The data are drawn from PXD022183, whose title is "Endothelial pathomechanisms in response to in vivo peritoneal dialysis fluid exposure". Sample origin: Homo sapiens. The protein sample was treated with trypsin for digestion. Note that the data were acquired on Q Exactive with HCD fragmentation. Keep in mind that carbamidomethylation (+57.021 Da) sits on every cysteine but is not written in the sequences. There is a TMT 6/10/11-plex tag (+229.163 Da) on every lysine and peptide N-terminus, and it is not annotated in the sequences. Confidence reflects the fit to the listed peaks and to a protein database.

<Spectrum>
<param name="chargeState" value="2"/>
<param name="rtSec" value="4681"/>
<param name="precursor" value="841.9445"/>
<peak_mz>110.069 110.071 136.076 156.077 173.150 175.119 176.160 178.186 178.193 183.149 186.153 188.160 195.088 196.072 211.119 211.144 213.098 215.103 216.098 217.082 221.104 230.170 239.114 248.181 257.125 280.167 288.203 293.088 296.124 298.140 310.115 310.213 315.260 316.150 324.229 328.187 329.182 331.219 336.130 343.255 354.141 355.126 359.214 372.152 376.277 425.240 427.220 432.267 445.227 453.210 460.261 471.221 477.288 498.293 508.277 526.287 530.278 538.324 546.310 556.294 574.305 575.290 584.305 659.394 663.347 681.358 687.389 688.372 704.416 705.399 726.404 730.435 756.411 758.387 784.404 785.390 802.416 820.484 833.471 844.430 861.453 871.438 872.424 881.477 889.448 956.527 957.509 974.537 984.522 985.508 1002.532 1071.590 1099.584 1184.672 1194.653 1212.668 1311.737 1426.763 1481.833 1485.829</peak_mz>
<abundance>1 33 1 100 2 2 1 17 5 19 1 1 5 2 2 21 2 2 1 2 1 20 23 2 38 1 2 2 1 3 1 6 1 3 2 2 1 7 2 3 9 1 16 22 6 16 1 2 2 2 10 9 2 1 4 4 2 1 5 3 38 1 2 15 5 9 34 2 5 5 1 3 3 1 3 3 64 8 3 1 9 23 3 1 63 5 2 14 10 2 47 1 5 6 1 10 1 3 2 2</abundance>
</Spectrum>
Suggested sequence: ETNLDSLPLVDTH [99%]
Monoisotopic mass: 1681.8726 Da
Precursor error: +1.1 ppm
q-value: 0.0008
Protein's organism: Homo sapiens
Measured neutral mass: 1681.874 Da
Specificity: one end was not made by the enzyme
Labelled peaks:
mz,ion
156.077,y1
257.125,y2
372.152,y3
471.221,y4
584.305,y5
681.358,y6
881.477,y8
359.214,b1
460.261,b2
574.305,b3
687.389,b4
802.416,b5
889.448,b6
1002.532,b7
1099.584,b8
1212.668,b9
1311.737,b10
1426.763,b11
239.114,y2-H2O
354.141,y3-H2O
453.210,y4-H2O
663.347,y6-H2O
556.294,b3-H2O
784.404,b5-H2O
785.390,b5-NH3
871.438,b6-H2O
872.424,b6-NH3
984.522,b7-H2O
985.508,b7-NH3
1194.653,b9-H2O
331.219,a1
432.267,a2
546.310,a3
659.394,a4
861.453,a6
974.537,a7
1071.590,a8
1184.672,a9
183.149,int(LP-CO)
211.144,int(LP)
215.103,int(VD)
216.098,int(TN)
217.082,int(DT)
298.140,int(LDS-H2O)
310.213,int(PLV)
316.150,int(LDS)
324.229,int(LPL)
328.187,int(LVD)
329.182,int(TNL)
425.240,int(PLVD)
526.287,int(PLVDT)
110.071,imm. H
230.170,cleaved tag